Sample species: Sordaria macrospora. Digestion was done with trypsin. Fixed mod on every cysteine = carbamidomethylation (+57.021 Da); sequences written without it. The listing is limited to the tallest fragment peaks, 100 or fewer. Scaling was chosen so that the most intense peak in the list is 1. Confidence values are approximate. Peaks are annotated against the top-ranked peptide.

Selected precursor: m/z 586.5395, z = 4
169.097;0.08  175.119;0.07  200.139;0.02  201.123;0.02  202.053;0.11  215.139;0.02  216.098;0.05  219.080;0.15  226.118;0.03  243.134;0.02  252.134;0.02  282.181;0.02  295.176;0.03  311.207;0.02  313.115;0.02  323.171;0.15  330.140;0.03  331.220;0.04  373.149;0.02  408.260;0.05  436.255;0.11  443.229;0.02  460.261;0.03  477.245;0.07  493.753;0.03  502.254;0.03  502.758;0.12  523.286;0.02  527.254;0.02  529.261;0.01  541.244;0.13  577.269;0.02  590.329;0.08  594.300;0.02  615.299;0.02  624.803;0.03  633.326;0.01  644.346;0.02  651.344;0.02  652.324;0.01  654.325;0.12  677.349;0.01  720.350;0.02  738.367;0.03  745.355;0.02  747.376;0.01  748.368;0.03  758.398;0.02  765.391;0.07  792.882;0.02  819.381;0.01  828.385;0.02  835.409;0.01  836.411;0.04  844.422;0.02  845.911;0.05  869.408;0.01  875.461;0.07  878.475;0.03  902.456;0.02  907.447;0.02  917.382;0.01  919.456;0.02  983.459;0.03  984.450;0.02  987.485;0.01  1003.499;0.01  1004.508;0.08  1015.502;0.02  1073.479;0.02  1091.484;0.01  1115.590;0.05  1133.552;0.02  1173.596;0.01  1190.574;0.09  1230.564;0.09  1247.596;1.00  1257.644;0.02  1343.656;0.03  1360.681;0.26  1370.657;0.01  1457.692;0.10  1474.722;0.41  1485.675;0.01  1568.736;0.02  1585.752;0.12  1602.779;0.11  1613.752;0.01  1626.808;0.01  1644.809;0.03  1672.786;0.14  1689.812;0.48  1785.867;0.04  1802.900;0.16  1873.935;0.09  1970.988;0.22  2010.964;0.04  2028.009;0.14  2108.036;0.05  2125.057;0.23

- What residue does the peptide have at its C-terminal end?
  That is arginine (R).

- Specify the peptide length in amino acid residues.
  22 residues in total.

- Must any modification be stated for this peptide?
  Yes, it has oxidation on M2.

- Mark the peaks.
  175.119 -> y(1)+ +R, 331.220 -> y(2)+ +R, 460.261 -> y(3)+ +E, 875.461 -> y(7)+, 1004.508 -> y(8)+ +E, 502.758 -> y(8)++, 1133.552 -> y(9)+ +E, 1190.574 -> y(10)+ +G, 1247.596 -> y(11)+ +G, 1360.681 -> y(12)+ +I, 1474.722 -> y(13)+ +N, 1602.779 -> y(14)+ +Q, 1689.812 -> y(15)+ +S, 1802.900 -> y(16)+ +I, 1873.935 -> y(17)+ +A, 1970.988 -> y(18)+ +P, 2028.009 -> y(19)+ +G, 2125.057 -> y(20)+ +P, 219.080 -> b(2)+ +AM[+15.9949], 373.149 -> b(4)+ +PG, 541.244 -> b(6)+ +PA, 654.325 -> b(7)+ +I, 983.459 -> b(10)+ +SQN, 987.485 -> y(8)-NH3+, 493.753 -> y(8)-H2O++, 1230.564 -> y(11)-NH3+, 615.299 -> y(11)-H2O++, 1343.656 -> y(12)-NH3+, 1457.692 -> y(13)-NH3+, 1585.752 -> y(14)-NH3+, 792.882 -> y(14)-H2O++, 1672.786 -> y(15)-NH3+, 836.411 -> y(15)-H2O++, 1785.867 -> y(16)-NH3+, 2010.964 -> y(19)-NH3+, 2108.036 -> y(20)-NH3+, 252.134 -> b(3)-CH4SO+, 477.245 -> b(6)-CH4SO+, 590.329 -> b(7)-CH4SO+, 919.456 -> b(10)-CH4SO+, 169.097 -> internal PA, 201.123 -> internal IS, 216.098 -> internal SQ, 226.118 -> internal GPA, 282.181 -> internal PAI, 323.171 -> internal PGPA, 330.140 -> internal SQN, 436.255 -> internal PGPAI, 523.286 -> internal PGPAIS

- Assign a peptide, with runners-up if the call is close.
  AM[+15.9949]PGPAISQNIGGEEGTKEERR
Confidence: 99%

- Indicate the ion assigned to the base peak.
  mz=1247.596; ion=y(11)+; description=the last 11 residues (GGEEGTKEERR), charge 1+

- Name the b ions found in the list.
  b2, b4, b6, b7 and b10.

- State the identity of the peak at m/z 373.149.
  The signal at m/z 373.149 corresponds to b(4)+, namely the first 4 residues (AMPG), charge 1+.